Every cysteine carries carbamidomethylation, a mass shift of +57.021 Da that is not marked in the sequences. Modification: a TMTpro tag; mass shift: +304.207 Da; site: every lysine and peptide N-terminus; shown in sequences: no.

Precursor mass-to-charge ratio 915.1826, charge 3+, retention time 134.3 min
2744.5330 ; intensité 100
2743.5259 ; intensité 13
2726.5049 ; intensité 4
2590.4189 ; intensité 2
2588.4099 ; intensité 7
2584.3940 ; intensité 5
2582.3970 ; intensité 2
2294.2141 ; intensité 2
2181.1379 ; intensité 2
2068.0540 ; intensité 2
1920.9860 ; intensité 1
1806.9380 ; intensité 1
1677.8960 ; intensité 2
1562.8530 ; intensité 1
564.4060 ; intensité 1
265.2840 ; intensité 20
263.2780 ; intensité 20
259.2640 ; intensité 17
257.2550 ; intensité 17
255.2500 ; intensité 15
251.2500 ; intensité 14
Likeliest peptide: SIYGEKFENENFILK (confidence 60%)
Assigned peaks:
2744.5330 ; intensité 100 [?]
2743.5259 ; intensité 13 [?]
2726.5049 ; intensité 4 [?]
2590.4189 ; intensité 2 [?]
2588.4099 ; intensité 7 [?]
2584.3940 ; intensité 5 [?]
2582.3970 ; intensité 2 [?]
2294.2141 ; intensité 2 [?]
2181.1379 ; intensité 2 [?]
2068.0540 ; intensité 2 [?]
1920.9860 ; intensité 1 [?]
1806.9380 ; intensité 1 [?]
1677.8960 ; intensité 2 [?]
1562.8530 ; intensité 1 [b8]
564.4060 ; intensité 1 [y2]
265.2840 ; intensité 20 [?]
263.2780 ; intensité 20 [?]
259.2640 ; intensité 17 [?]
257.2550 ; intensité 17 [?]
255.2500 ; intensité 15 [?]
251.2500 ; intensité 14 [?]

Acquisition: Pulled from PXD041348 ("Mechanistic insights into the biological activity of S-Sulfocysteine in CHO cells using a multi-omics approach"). Species sampled: Cricetulus griseus. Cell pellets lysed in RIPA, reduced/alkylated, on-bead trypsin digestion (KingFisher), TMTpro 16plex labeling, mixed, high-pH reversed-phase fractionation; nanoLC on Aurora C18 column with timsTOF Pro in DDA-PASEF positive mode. Recorded for this sample: run type: fraction series; strain: CHO-K1 GS; material: cells; extract: tryptic peptides, high pH reversed-phase fraction; fraction: fraction 3. Proteins were cut into peptides with trypsin. The instrument in this experiment was timsTOF Pro.